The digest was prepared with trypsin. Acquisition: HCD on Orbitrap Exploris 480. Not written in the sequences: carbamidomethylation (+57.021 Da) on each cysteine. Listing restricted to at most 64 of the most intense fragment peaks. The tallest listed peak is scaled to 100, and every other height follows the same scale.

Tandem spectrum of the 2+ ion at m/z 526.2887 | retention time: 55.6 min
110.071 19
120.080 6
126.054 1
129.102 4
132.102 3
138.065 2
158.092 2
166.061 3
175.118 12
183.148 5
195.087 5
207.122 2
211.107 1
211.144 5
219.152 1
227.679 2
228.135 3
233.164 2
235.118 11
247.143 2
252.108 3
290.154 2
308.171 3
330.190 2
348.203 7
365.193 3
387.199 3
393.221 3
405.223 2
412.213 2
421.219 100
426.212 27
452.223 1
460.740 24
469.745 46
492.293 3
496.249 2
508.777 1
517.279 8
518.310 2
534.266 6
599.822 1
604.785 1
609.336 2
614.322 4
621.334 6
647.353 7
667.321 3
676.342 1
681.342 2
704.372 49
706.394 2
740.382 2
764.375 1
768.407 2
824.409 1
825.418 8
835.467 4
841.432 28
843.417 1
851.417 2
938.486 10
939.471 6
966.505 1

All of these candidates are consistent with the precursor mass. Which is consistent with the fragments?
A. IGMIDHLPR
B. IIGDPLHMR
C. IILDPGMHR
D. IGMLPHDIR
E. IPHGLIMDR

It is E, IPHGLIMDR.

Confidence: very high, 99%
Ions assigned: imm. H (110.071) | y1-NH3 (158.092) | y1 (175.118) | a2 (183.148) | int(HG) (195.087) | int(PH-CO) (207.122) | b2 (211.144) | int(PH) (235.118) | int(HGL) (308.171) | b3-H2O (330.190) | b3 (348.203) | b4 (405.223) | y7-H2O^2+ (412.213) | y7^2+ (421.219) | y8-H2O^2+ (460.740) | y8^2+ (469.745) | precursor-H2O^2+ (517.279) | b5 (518.310) | y4 (534.266) | y5 (647.353) | y6 (704.372) | y7-NH3 (824.409) | y7 (841.432) | y8 (938.486)